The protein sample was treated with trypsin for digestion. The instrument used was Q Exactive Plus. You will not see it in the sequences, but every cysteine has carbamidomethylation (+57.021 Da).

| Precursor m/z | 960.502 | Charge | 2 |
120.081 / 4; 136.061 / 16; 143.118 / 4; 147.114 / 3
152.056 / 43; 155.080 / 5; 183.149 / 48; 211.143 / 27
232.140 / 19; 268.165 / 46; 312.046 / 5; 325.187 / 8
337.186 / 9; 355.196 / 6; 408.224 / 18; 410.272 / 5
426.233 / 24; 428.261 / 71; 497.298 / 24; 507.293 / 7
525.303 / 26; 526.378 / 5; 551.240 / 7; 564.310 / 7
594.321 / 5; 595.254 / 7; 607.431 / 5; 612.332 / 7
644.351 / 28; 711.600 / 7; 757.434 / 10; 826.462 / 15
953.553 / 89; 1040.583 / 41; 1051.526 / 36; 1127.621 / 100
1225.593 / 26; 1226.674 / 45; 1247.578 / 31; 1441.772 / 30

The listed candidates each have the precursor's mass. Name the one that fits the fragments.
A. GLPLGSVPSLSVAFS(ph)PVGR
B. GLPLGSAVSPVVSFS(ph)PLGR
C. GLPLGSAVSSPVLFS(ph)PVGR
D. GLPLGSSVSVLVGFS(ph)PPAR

C, peptide GLPLGSAVSSPVLFS(ph)PVGR.

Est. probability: 99%
Fragment assignments: [(232.140, "y2"), (428.261, "y4"), (595.254, "y5"), (1051.526, "y9"), (1225.593, "y11"), (268.165, "b3"), (525.303, "b6"), (644.351, "y6-98"), (757.434, "y7-98"), (953.553, "y9-98"), (1040.583, "y10-98"), (1127.621, "y11-98"), (564.310, "y11-98(2+)"), (1226.674, "y12-98"), (1441.772, "y15-98"), (826.462, "y17-98(2+)"), (507.293, "b6-18"), (143.118, "a2"), (183.149, "internal LP-28"), (211.143, "internal LP"), (355.196, "internal PLGS"), (426.233, "internal PLGSA"), (120.081, "immonium F")]